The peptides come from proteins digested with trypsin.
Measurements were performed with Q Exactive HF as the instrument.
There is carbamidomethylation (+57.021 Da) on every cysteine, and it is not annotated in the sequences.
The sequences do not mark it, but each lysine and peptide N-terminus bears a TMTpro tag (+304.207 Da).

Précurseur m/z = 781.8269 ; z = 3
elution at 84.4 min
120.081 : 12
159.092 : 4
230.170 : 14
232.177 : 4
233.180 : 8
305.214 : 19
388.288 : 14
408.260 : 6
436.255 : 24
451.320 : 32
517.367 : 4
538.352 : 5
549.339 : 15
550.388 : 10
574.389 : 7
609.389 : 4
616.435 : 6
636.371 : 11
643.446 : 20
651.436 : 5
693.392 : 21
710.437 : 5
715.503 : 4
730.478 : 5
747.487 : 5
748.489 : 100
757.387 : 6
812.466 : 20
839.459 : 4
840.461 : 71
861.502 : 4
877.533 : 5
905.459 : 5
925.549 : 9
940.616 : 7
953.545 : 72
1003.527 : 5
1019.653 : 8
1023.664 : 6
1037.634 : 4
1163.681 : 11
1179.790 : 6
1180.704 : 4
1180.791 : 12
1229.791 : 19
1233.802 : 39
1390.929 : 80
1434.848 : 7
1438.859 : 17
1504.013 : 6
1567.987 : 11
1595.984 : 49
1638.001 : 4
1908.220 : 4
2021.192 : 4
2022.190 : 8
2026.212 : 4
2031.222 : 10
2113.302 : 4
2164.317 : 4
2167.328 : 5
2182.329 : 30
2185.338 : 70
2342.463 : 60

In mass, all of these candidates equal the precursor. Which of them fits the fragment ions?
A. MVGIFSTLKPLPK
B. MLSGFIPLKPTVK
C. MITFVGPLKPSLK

Best fit: B

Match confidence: 99%
Identified fragments:
451.320 → y1+
550.388 → y2+
651.436 → y3+
748.489 → y4+
1180.791 → y5+
1390.929 → y7+
1504.013 → y8+
1908.220 → y12+
436.255 → b1+
549.339 → b2+
636.371 → b3+
693.392 → b4+
840.461 → b5+
953.545 → b6+
1163.681 → b8+
1595.984 → b9+
730.478 → y4-H2O+
408.260 → a1+
812.466 → a5+
925.549 → a6+
1567.987 → a9+
643.446 → internal-PLK
940.616 → internal-PLKPTV
120.081 → immonium F
305.214 → cleaved tag